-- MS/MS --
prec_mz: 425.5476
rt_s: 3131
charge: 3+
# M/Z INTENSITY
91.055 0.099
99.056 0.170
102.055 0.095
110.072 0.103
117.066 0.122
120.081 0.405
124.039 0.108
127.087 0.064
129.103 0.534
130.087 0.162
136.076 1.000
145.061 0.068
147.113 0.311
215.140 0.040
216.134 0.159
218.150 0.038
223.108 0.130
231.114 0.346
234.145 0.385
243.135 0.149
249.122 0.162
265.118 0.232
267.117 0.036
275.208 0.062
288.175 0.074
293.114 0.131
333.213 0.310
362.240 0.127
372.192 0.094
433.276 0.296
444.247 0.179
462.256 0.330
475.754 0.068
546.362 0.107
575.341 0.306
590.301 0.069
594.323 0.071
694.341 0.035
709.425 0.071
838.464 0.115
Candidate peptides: {"GSYEEYLASKK": "99%"}
Elemental formula: C57H87N13O20 | Calculated mass: 1273.6190 Da | Mass error: +1.5 ppm | Stretches of unproven order: G1-S2, Y3-E4
Peaks accounted for: imm(E) at 102.06 | a(2) at 117.07 | y(1)-H2O at 129.10 | y(1)-NH3 at 130.09 | imm(Y) at 136.08 | b(2) at 145.06 | y(1) at 147.11 | y(2) at 275.21 | y(3) at 362.24 | y(4) at 433.28 | y(5) at 546.36 | y(6) at 709.43 | y(7) at 838.46

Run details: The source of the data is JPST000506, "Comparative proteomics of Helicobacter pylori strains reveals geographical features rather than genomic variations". Protein cleavage by trypsin.